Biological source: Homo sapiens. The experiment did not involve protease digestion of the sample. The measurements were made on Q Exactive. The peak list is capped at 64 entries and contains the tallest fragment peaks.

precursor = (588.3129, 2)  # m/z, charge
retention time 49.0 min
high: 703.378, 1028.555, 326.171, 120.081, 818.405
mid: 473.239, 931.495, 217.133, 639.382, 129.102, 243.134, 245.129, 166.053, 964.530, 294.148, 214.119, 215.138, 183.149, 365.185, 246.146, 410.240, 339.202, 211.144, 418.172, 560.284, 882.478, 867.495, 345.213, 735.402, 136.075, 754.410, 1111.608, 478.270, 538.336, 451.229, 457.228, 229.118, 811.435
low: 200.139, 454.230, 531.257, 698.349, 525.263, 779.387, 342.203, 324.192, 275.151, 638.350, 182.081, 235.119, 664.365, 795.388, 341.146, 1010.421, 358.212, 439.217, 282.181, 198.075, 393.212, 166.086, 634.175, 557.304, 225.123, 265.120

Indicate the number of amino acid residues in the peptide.
10 amino acid residues.

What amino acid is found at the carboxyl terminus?
Methionine, i.e. M.

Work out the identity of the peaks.
166.053 y1
294.148 y2
365.185 y3
478.270 y4
703.378 y6
818.405 y7
931.495 y8
245.129 b2
358.212 b3
473.239 b4
698.349 b6
811.435 b7
882.478 b8
639.382 y6-CH4SO
754.410 y7-CH4SO
867.495 y8-CH4SO
217.133 a2
183.149 int(PL-CO)
200.139 int(AK)
211.144 int(PL)
229.118 int(LD)
326.171 int(PLD)
339.202 int(PQL)
341.146 int(DPQ)
410.240 int(PQLA)
454.230 int(LDPQ)
538.336 int(PQLAK)
664.365 int(PLDPQL)
120.081 immonium F

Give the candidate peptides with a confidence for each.
FPLDPQLAKM(+15.99)
How sure: 99%
Competing matches: none